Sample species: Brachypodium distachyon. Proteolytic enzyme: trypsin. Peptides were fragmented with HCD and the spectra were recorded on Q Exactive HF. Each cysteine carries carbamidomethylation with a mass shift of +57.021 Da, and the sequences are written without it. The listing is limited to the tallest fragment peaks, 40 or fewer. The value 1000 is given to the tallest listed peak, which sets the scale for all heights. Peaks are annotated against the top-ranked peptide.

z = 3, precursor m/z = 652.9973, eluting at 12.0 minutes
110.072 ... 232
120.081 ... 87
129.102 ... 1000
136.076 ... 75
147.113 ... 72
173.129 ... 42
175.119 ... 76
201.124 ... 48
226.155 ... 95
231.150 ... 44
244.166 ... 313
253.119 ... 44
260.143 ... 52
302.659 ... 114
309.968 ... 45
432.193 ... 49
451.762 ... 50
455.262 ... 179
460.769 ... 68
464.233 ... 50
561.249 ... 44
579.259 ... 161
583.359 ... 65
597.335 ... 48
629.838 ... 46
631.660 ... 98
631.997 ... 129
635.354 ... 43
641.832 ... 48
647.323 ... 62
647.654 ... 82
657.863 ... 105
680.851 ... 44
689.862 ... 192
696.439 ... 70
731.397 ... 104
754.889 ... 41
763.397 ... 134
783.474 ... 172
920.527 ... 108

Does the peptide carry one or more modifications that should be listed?
Yes. Mods: oxidation on M8.

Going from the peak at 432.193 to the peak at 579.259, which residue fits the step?
Spacing 147.066 -> phenylalanine (F), residue mass 147.068.

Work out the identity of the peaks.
{"147.113": "y1+", "244.166": "y2+", "455.262": "y4+", "583.359": "y5+", "696.439": "y6+", "783.474": "y7+", "920.527": "y8+", "460.769": "y8++", "689.862": "y12++", "763.397": "y13++", "432.193": "b4+", "579.259": "b5+", "129.102": "y1-H2O+", "226.155": "y2-H2O+", "451.762": "y8-H2O++", "657.863": "y12-CH4SO++", "680.851": "y12-H2O++", "731.397": "y13-CH4SO++", "754.889": "y13-NH3++", "561.249": "b5-H2O+", "631.660": "precursor-CH4SO+++", "647.323": "precursor-NH3+++", "173.129": "int. SL-CO", "201.124": "int. SL", "260.143": "int. MK", "464.233": "int. GMKF", "110.072": "imm. H", "120.081": "imm. F", "631.997": "precursor-CH4SO+++ isotope", "647.654": "precursor-NH3+++ isotope"}

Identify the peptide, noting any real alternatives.
DGMKFPDM(ox)VHSLKPNPK
Match confidence: near certain
Could also be: nothing close